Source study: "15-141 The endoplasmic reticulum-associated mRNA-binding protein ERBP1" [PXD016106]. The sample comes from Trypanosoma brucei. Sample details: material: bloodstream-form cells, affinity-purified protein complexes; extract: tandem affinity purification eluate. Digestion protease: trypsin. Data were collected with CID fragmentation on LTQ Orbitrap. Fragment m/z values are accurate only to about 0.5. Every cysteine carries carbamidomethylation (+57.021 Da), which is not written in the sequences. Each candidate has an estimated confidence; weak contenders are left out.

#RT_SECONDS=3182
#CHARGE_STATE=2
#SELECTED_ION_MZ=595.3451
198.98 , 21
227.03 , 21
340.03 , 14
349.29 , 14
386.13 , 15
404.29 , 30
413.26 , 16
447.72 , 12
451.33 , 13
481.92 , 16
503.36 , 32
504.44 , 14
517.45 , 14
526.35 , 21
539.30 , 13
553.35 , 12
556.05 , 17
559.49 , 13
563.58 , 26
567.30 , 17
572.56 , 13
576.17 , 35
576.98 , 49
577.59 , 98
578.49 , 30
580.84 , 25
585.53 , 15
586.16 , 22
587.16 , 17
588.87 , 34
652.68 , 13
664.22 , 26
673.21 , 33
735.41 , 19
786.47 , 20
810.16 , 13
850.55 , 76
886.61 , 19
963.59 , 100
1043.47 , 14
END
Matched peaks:
* 404.29 = y3
* 517.45 = y4
* 664.22 = y5
* 735.41 = y6
* 850.55 = y7
* 963.59 = y8
* 227.03 = b2
* 340.03 = b3
* 526.35 = b5
* 673.21 = b6
* 786.47 = b7
* 1043.47 = b9
* 386.13 = y3-H2O
* 586.16 = parent-H2O^2+
Best candidate: LLIDAFLQEK, probability 99%
Molecular formula: C56H92N12O16; Monoisotopic mass: 1188.6754 Da; Mass error: +0.2 ppm; Backbone bonds with an ion: 7 of 9; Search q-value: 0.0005; Protein match: Procyclin-associated gene 2 (PAG2) polypeptide, putative (Tb10.70.1300, Q38B35); Organism: Trypanosoma brucei; Neutral mass: 1188.676 Da; Residues whose order the peaks leave open: Q8-E9